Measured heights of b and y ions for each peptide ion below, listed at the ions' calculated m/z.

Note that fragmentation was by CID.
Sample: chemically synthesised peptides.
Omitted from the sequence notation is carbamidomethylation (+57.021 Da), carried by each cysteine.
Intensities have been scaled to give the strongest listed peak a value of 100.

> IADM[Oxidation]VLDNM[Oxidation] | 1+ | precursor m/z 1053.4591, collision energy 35
395.123 6 y3
447.191 8 b4
508.207 40 y4
546.259 66 b5
607.276 24 y5
659.343 68 b6
754.311 12 y6
774.370 100 b7
869.338 24 y7
888.413 83 b8
940.375 3 y8

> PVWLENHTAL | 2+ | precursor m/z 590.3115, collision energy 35
197.128 17 b2
203.139 2 y2
304.187 3 y3
383.208 16 b3
438.722 7 b7²⁺
441.246 5 y4
489.246 34 b8²⁺
492.251 9 y8²⁺
496.292 12 b4
524.764 100 b9²⁺
541.785 2 y9²⁺
555.289 12 y5
625.334 10 b5
684.331 19 y6
739.377 3 b6
797.415 19 y7
876.436 8 b7
977.484 4 b8
983.495 65 y8
1048.521 6 b9
1082.563 3 y9

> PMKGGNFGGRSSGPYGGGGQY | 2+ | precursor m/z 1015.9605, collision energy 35
357.195 6 b3
414.217 2 b4
471.238 2 b5
481.204 1 y5
538.226 5 y6
585.281 4 b6
617.293 3 b13²⁺
701.289 1 y7
732.350 9 b7
747.351 8 b15²⁺
775.862 11 b16²⁺
780.845 2 y16²⁺
789.371 5 b8
798.342 15 y8
804.373 14 b17²⁺
809.356 1 y17²⁺
832.884 18 b18²⁺
837.866 3 y18²⁺
846.393 3 b9
855.363 15 y9
861.394 17 b19²⁺
901.914 86 y19²⁺
925.424 100 b20²⁺
942.395 7 y10
967.434 25 y20²⁺
1002.494 6 b10
1029.427 3 y11
1089.526 6 b11
1176.558 11 b12
1185.528 6 y12
1233.579 17 b13
1242.550 12 y13
1299.571 37 y14
1330.632 2 b14
1446.640 17 y15
1493.695 23 b15
1550.717 6 b16
1560.683 4 y16
1607.738 1 b17
1617.704 8 y17
1674.725 35 y18
1721.781 2 b19
1802.820 3 y19

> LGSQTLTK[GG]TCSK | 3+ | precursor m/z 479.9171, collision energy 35
147.113 6 y1
171.113 26 b2
197.591 4 y3²⁺
234.145 12 y2
248.115 3 y4²⁺
258.145 8 b3
369.184 58 y5²⁺
386.203 8 b4
394.175 29 y3
419.708 100 y6²⁺
472.264 33 b8²⁺
487.251 14 b5
495.223 69 y4
522.788 6 b9²⁺
526.774 9 y8²⁺
590.803 11 y9²⁺
600.335 53 b6
602.803 14 b10²⁺
646.319 41 b11²⁺
701.383 8 b7
737.361 12 y5
838.409 15 y6
951.493 1 y7

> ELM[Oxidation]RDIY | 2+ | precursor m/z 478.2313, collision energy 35
182.081 100 y1
243.134 4 b2
295.165 8 y2
357.168 4 y5²⁺
387.694 21 b6²⁺
390.169 9 b3
566.293 8 y4
661.297 6 b5
713.329 8 y5
774.381 53 b6
826.413 2 y6

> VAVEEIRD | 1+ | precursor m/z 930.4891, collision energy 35
270.181 2 b3
290.146 1 y2
399.224 6 b4
403.230 39 y3
528.266 15 b5
532.273 29 y4
641.350 7 b6
661.315 5 y5
760.384 7 y6
797.452 100 b7
831.421 6 y7

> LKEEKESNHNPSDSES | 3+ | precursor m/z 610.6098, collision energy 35
235.092 1 y2
242.186 6 b2
322.124 3 y3
371.229 3 b3
500.271 3 b4
548.275 14 b9²⁺
601.731 1 y11²⁺
621.236 6 y6
628.366 3 b5
653.823 3 b11²⁺
665.779 1 y12²⁺
697.339 12 b12²⁺
730.300 4 y13²⁺
735.279 3 y7
754.852 37 b13²⁺
794.822 25 y14²⁺
798.368 43 b14²⁺
862.890 100 b15²⁺
872.338 3 y8

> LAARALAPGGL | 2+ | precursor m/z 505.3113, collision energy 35
189.123 5 y2
242.156 2 b5²⁺
246.145 2 y3
298.698 1 b6²⁺
343.198 88 y4
382.742 4 b8²⁺
411.253 3 b9²⁺
412.267 2 b4
413.251 2 y9²⁺
414.235 28 y5
439.764 17 b10²⁺
448.769 5 y10²⁺
483.304 10 b5
596.388 33 b6
598.356 2 y7
667.425 100 b7
754.457 2 y8
821.499 2 b9
825.494 3 y9
878.521 3 b10

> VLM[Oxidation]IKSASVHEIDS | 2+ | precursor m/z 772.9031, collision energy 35
360.195 10 b3
380.225 2 b7²⁺
463.203 2 y4
473.279 7 b4
541.805 18 b10²⁺
593.309 2 y11²⁺
600.262 23 y5
601.374 7 b5
606.326 82 b11²⁺
662.868 48 b12²⁺
666.827 16 y12²⁺
688.406 16 b6
699.331 4 y6
720.382 100 b13²⁺
723.369 6 y13²⁺
759.443 4 b7
786.363 5 y7
846.475 3 b8
857.400 5 y8
944.432 17 y9
945.544 23 b9
1072.527 10 y10
1082.603 10 b10
1185.611 7 y11
1211.645 3 b11
1324.729 1 b12
1332.646 2 y12

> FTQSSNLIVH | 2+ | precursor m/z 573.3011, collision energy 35
249.123 24 b2
255.145 18 y2
341.698 1 y6²⁺
368.229 42 y3
377.182 12 b3
385.214 3 y7²⁺
449.243 95 y8²⁺
464.214 16 b4
481.313 16 y4
499.767 35 y9²⁺
551.246 19 b5
595.356 24 y5
665.289 5 b6
682.388 38 y6
769.420 100 y7
778.373 15 b7
891.457 4 b8
897.479 62 y8
990.525 7 b9
998.527 11 y9

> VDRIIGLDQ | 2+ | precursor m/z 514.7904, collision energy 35
147.076 3 y1
215.103 3 b2
242.648 2 b4²⁺
262.103 50 y2
371.204 7 b3
375.187 5 y3
384.242 3 b7²⁺
407.743 1 y7²⁺
432.209 46 y4
441.756 9 b8²⁺
465.256 2 y8²⁺
484.288 14 b4
545.293 11 y5
597.372 59 b5
654.393 8 b6
658.377 8 y6
767.477 100 b7
814.478 8 y7
882.504 43 b8

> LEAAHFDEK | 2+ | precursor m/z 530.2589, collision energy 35
243.134 16 b2
276.155 40 y2
314.171 8 b3
338.158 2 y5²⁺
385.208 2 b4
391.182 5 y3
409.196 27 y7²⁺
473.717 9 y8²⁺
522.267 9 b5
538.251 5 y4
669.336 4 b6
675.310 16 y5
746.347 13 y6
784.362 100 b7
817.384 49 y7
913.405 11 b8
946.427 4 y8

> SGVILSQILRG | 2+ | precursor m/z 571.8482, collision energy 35
244.129 23 b3
345.224 61 y3
357.213 27 b4
450.287 16 y8²⁺
458.309 92 y4
470.297 52 b5
499.821 7 y9²⁺
528.332 7 y10²⁺
534.332 4 b10²⁺
557.329 17 b6
586.367 23 y5
673.399 100 y6
685.388 21 b7
786.483 72 y7
798.472 21 b8
899.567 33 y8